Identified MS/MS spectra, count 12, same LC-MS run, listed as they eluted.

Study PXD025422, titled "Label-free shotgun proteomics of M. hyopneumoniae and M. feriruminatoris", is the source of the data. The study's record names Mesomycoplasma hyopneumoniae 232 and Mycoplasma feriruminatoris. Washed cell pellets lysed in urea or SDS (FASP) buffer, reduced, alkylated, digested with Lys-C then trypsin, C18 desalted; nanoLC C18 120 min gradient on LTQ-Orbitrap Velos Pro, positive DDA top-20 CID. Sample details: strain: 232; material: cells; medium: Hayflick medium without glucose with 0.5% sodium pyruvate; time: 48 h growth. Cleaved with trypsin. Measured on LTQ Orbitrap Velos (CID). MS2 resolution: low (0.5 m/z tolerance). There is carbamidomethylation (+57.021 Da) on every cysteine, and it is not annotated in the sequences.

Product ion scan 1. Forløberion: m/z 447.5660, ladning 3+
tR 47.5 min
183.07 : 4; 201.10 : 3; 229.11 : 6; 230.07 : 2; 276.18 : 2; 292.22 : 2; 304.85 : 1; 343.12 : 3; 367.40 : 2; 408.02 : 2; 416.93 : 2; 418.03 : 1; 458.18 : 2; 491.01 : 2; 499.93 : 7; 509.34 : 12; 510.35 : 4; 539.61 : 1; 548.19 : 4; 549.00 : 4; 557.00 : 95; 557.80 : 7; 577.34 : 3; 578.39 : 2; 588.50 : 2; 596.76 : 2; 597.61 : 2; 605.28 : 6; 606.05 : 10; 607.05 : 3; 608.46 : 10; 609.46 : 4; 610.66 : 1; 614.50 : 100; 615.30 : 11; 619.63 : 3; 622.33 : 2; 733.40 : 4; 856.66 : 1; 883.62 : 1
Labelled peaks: 509.34: y4, 608.46: y5, 499.93: y8++, 557.00: y9++, 614.50: y10++, 229.11: b2, 343.12: b3, 458.18: b4, 605.28: b5, 733.40: b6, 606.05: y10-NH3++, 201.10: a2, 510.35: y4 M+1, 609.46: y5 M+1
Suggested sequence: LDNDFQVAYKK - secure, 99%
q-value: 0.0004

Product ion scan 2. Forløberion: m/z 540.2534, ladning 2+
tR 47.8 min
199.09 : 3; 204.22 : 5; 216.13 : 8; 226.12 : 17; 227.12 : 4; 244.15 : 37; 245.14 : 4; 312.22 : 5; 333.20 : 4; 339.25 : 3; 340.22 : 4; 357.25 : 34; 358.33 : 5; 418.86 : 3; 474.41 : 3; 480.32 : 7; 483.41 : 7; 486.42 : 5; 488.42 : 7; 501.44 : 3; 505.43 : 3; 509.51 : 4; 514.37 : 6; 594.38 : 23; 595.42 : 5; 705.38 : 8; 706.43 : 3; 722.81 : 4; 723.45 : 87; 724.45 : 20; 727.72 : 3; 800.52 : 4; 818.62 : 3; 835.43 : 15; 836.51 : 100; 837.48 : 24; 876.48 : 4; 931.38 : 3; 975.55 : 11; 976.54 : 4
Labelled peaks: 204.22: y2, 333.20: y3, 480.32: y4, 594.38: y5, 723.45: y6, 836.51: y7, 418.86: y7++, 483.41: y8++, 244.15: b2, 357.25: b3, 486.42: b4, 876.48: b7, 705.38: y6-H2O, 818.62: y7-H2O, 226.12: b2-H2O, 339.25: b3-H2O, 340.22: b3-NH3, 216.13: a2, 358.33: b3 M+1, 595.42: y5 M+1, 724.45: y6 M+1, 837.48: y7 M+1
Suggested sequence: NEIENFEGK - secure, 99%
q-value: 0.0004

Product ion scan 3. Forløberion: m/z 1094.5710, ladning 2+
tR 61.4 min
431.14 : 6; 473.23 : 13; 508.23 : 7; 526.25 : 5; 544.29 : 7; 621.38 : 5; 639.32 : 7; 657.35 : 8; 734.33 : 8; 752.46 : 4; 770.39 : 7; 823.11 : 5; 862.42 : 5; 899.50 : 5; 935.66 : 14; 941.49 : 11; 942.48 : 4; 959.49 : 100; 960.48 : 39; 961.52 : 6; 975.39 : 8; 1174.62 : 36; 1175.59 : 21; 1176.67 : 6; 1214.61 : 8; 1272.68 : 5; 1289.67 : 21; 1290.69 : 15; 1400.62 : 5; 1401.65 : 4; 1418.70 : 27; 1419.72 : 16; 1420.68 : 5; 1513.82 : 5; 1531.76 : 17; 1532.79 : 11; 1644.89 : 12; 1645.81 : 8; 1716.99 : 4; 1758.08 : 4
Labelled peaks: 473.23: y4, 734.33: y7, 862.42: y9, 959.49: y10, 1174.62: y12, 1289.67: y13, 1418.70: y14, 1531.76: y15, 1644.89: y16, 823.11: y16++, 1758.08: y17, 431.14: b4, 544.29: b5, 657.35: b6, 770.39: b7, 899.50: b8, 941.49: y10-H2O, 1272.68: y13-NH3, 1400.62: y14-H2O, 526.25: b5-H2O, 639.32: b6-H2O, 752.46: b7-H2O, 960.48: y10 M+1, 1175.59: y12 M+1, 1290.69: y13 M+1, 1419.72: y14 M+1, 1532.79: y15 M+1, 1645.81: y16 M+1
Suggested sequence: STEIILLEDSKPGASSSPQTK - secure, 99%
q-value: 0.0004

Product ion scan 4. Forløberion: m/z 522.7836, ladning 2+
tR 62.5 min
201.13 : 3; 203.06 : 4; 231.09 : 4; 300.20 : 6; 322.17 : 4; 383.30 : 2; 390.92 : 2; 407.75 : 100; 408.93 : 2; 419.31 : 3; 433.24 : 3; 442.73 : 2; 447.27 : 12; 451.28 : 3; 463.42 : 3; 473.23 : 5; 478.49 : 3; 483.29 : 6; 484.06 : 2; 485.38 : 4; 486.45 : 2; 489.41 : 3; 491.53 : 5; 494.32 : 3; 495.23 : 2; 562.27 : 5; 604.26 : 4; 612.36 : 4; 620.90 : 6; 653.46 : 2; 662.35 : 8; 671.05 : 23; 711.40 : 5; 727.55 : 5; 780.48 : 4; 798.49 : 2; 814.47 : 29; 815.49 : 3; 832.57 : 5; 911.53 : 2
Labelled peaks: 433.24: y4, 562.27: y5, 483.29: b6, 612.36: b7, 711.40: b8, 798.49: b9, 911.53: b10, 814.47: y9-H2O, 407.75: y9-H2O++, 780.48: b9-H2O, 815.49: y9-H2O M+1
Suggested sequence: LVAAGAEVSID - secure, 99%
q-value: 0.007

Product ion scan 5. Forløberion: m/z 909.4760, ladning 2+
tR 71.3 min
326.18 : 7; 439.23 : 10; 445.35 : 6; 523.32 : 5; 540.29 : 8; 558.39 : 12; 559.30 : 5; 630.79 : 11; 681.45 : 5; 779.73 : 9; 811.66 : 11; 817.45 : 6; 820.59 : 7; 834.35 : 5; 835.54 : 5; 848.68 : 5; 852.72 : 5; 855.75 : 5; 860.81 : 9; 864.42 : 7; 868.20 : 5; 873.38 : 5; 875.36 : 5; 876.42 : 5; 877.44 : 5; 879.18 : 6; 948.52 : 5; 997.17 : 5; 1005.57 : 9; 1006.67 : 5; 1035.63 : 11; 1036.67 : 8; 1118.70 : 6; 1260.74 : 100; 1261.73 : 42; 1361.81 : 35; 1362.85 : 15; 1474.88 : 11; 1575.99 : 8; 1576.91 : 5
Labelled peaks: 445.35: y4, 820.59: y7, 948.52: y8, 1035.63: y9, 1260.74: y11, 630.79: y11++, 1361.81: y12, 681.45: y12++, 1474.88: y13, 1575.99: y14, 852.72: y15++, 779.73: y14-H2O++, 326.18: b3-H2O, 439.23: b4-H2O, 540.29: b5-H2O, 558.39: b5 or y5, 1036.67: y9 M+1, 1261.73: y11 M+1, 1362.85: y12 M+1, 1576.91: y14 M+1
Suggested sequence: NQTLTPQSQDFLLGQK - secure, 99%
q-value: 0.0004

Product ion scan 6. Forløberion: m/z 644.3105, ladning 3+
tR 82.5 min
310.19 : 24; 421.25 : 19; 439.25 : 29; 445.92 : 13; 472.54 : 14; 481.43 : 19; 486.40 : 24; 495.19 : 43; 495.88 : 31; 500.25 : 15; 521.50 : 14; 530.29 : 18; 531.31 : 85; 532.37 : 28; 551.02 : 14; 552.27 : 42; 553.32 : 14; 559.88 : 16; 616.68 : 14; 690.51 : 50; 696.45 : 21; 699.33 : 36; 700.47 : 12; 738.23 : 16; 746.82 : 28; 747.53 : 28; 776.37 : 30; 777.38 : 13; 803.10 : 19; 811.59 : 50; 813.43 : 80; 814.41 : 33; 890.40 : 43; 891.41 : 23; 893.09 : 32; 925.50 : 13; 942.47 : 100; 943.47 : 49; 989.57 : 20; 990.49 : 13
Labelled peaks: 310.19: y2, 439.25: y3, 552.27: y4, 699.33: y5, 813.43: y6, 942.47: y7, 521.50: y8++, 500.25: b4, 776.37: b6, 890.40: b7, 445.92: b7++, 989.57: b8, 495.19: b8++, 559.88: b9++, 616.68: b10++, 690.51: b11++, 746.82: b12++, 811.59: b13++, 893.09: b14++, 421.25: y3-H2O, 486.40: b8-H2O++, 553.32: y4 M+1, 700.47: y5 M+1, 777.38: b6 M+1, 814.41: y6 M+1, 891.41: b7 M+1, 943.47: y7 M+1, 990.49: b8 M+1
Suggested sequence: KDQQFENVENFLEYK - secure, 99%
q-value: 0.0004

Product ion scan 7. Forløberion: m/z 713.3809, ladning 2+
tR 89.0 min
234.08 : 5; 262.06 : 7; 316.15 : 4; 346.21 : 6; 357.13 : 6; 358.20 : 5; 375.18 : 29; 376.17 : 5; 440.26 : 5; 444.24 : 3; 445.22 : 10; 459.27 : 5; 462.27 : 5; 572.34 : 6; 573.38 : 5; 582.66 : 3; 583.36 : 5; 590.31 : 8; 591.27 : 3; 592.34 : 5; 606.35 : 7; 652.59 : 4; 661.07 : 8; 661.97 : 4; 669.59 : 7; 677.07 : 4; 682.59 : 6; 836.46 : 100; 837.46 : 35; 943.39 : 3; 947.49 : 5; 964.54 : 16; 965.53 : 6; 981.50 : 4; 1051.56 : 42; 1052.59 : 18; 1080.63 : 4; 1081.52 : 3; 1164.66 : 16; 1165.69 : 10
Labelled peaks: 346.21: y3, 592.34: y5, 836.46: y7, 964.54: y8, 1051.56: y9, 1164.66: y10, 262.06: b2, 375.18: b3, 462.27: b4, 590.31: b5, 981.50: b8, 1080.63: b9, 947.49: y8-NH3, 357.13: b3-H2O, 444.24: b4-H2O, 572.34: b5-H2O, 234.08: a2, 445.22: b4-NH3 or y4, 376.17: b3 M+1, 591.27: b5 M+1, 837.46: y7 M+1, 965.53: y8 M+1, 1052.59: y9 M+1, 1081.52: b9 M+1, 1165.69: y10 M+1
Suggested sequence: NFLSQPFFVAQK - secure, 99%
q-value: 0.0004

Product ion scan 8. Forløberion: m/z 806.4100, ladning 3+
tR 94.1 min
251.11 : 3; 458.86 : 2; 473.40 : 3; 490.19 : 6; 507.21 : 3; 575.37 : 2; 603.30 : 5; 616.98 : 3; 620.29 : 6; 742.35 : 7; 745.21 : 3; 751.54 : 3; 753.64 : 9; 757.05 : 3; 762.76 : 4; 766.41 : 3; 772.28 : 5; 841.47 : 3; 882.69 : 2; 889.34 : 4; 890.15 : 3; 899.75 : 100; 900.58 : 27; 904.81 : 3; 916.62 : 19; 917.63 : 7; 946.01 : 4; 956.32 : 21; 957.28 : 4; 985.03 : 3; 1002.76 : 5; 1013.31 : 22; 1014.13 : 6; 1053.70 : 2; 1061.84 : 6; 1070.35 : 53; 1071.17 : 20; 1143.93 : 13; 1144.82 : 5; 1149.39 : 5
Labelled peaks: 916.62: y8, 458.86: y8++, 616.98: y11++, 753.64: y13++, 899.75: y15++, 956.32: y16++, 1013.31: y17++, 1070.35: y18++, 1143.93: y19++, 507.21: b4, 620.29: b5, 751.54: b12++, 490.19: b4-NH3, 603.30: b5-NH3, 766.41: b6-NH3, 251.11: a2, 917.63: y8 M+1
Suggested sequence: MFNNIYECLTSKPPYIVISK - probable, 90%
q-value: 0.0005

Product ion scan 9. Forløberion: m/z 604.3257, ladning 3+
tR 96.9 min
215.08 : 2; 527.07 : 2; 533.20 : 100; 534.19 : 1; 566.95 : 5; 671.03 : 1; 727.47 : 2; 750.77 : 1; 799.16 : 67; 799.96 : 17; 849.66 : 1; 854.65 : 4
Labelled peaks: 727.47: y6, 799.16: y13++, 533.20: y13+++, 566.95: y14+++, 215.08: b2, 527.07: y13-H2O+++
Suggested sequence: ITPCIWSLISNTHLR - probable, 90%
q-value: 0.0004

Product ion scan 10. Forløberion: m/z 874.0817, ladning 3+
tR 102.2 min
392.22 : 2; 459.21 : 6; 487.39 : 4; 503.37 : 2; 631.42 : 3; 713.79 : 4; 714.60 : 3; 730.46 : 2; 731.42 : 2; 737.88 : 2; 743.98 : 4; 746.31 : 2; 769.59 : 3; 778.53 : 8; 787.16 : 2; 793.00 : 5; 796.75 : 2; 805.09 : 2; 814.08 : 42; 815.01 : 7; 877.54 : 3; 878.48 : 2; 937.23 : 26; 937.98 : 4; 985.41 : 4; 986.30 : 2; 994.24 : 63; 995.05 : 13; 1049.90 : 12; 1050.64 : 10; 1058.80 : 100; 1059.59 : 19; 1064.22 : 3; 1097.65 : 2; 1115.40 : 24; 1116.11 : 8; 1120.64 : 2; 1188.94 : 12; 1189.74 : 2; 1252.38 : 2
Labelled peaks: 503.37: y4, 631.42: y5, 746.31: y6, 713.79: y12++, 778.53: y13++, 814.08: y14++, 937.23: y16++, 994.24: y17++, 1058.80: y18++, 1115.40: y19++, 743.98: y19+++, 1188.94: y20++, 793.00: y20+++, 392.22: b3, 937.98: b16++, 769.59: y13-H2O++, 1050.64: b18-H2O++, 1049.90: y18-H2O++ or y18-NH3++
Suggested sequence: EDFIENFVAESSTYELDKDQLK - secure, 99%
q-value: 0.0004

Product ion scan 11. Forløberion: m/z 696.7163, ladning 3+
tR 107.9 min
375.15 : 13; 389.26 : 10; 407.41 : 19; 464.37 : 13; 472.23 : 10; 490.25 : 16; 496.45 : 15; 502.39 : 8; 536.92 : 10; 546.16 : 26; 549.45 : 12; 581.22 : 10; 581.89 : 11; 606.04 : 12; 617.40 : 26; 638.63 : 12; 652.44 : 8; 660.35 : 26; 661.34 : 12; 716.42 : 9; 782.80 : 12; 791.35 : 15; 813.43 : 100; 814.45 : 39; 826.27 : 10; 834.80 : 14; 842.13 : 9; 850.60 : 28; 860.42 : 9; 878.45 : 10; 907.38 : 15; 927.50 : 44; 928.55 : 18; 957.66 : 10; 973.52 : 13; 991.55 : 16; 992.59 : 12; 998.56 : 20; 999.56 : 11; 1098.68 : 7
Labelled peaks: 389.26: y3, 502.39: y4, 617.40: y5, 716.42: y6, 813.43: y7, 407.41: y7++, 927.50: y8, 464.37: y8++, 998.56: y9, 549.45: y10++, 606.04: y11++, 834.80: y16++, 878.45: b9, 991.55: b10, 496.45: b10++, 581.22: b12++, 638.63: b13++, 850.60: b17++, 957.66: b19++, 490.25: b5-H2O, 660.35: b7-H2O, 860.42: b9-H2O, 973.52: b10-H2O, 536.92: b11-H2O++, 661.34: b7-H2O M+1, 814.45: y7 M+1, 928.55: y8 M+1, 992.59: b10 M+1, 999.56: y9 M+1
Suggested sequence: ESGFSGISIIVANPVDIITR - secure, 99%
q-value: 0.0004

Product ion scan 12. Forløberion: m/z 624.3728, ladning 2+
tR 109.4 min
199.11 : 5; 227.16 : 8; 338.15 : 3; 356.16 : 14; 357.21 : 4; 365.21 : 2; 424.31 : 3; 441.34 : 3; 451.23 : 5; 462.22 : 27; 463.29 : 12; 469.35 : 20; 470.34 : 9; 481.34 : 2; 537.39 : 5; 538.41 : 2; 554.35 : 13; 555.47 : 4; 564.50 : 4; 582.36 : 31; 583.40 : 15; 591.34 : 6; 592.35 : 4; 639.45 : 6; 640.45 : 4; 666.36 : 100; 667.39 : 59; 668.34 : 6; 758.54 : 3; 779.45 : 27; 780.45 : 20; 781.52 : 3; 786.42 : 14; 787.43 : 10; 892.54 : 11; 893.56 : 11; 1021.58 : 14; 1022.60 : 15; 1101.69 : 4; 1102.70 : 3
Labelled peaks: 365.21: y3, 462.22: y4, 666.36: y6, 779.45: y7, 892.54: y8, 1021.58: y9, 227.16: b2, 356.16: b3, 469.35: b4, 582.36: b5, 639.45: b6, 786.42: b7, 1101.69: b10, 591.34: y5-H2O, 338.15: b3-H2O, 451.23: b4-H2O, 564.50: b5-H2O, 199.11: a2, 441.34: a4, 554.35: a5, 758.54: a7, 357.21: b3 M+1, 583.40: b5 M+1, 1102.70: b10 M+1
Suggested sequence: LLELLGFPFAK - secure, 99%
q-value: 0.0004